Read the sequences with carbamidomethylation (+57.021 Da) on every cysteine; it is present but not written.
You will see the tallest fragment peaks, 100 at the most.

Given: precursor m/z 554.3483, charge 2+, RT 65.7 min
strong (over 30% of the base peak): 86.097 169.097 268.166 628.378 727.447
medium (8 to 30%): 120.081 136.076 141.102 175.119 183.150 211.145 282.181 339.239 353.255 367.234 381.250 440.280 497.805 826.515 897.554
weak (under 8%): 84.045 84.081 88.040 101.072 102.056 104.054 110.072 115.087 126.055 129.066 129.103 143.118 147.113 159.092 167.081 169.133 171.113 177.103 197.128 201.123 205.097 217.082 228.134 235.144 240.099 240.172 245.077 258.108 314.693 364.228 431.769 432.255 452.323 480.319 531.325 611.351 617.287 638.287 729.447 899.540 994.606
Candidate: LPAVVPVAVSR (0.99)
Mods: none
Elemental formula: C51H90N14O13
Calculated mass: 1106.6812 Da
Mass error: +0.8 ppm
Matched intensity: 78%
Bond coverage: 8 of 10
Protein match: 2-amino-4-hydroxy-6-hydroxymethyldihydropteridine pyrophosphokinase (Pden_1402, A1B1V9)
Annotated peaks: y6 (628.378), int(PAV) (268.166), imm. L/I (86.097), y7 (727.447), int(PA) (169.097), y9 (897.554), int(PAVV) (367.234), b2 (211.145), a2 (183.150), b3 (282.181), b4 (381.250), y8 (826.515), a4 (353.255), y1 (175.119), int(PA-CO) (141.102), y10++ (497.805), y10 (994.606), a5 (452.323), int(AV) (171.113), b5 (480.319), int(AV-CO) (143.118), int(VP) (197.128), y6++ (314.693), y4 (432.255), y7++ (364.228), int(VP-CO) (169.133), y5 (531.325), y6-NH3 (611.351)

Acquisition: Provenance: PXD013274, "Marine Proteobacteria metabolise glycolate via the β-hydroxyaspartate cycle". Biological source: Paracoccus denitrificans PD1222. Recorded for this sample: strain: PD1222; material: cells; time: mid-exponential phase; extract: SDS lysate, tryptic peptides (SP3). Proteolysis: trypsin. The experiment used Q Exactive as its mass spectrometer.